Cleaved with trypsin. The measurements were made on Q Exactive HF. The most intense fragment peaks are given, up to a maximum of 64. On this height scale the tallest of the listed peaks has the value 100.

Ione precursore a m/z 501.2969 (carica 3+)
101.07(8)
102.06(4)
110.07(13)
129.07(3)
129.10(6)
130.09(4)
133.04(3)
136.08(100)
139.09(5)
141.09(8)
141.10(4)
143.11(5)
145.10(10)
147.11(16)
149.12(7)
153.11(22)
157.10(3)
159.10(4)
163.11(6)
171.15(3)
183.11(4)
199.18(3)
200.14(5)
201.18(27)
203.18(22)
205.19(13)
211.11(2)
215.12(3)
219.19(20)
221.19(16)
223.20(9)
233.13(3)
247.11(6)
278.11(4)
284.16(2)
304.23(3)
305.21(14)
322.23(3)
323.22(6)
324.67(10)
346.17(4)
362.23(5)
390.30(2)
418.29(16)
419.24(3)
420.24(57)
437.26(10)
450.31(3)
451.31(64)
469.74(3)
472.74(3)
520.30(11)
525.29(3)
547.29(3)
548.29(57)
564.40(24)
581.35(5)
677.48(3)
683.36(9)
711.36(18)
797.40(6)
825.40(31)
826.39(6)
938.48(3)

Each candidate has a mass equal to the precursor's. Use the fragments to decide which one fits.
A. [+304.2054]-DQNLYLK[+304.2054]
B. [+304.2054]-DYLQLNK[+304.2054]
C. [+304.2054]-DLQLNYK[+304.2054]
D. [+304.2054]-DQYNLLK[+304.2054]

Best fit: D

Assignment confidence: confident
What each peak is: imm. Y = 136.08; y(1) = 451.31; b(2) = 548.29; b(1) = 420.24; b(4) = 825.40; y(2) = 564.40; b(3) = 711.36; cleaved tag = 305.21; a(2) = 520.30; a(3) = 683.36; imm. Q = 101.07; a(4) = 797.40; y(3) = 677.48; b(5) = 938.48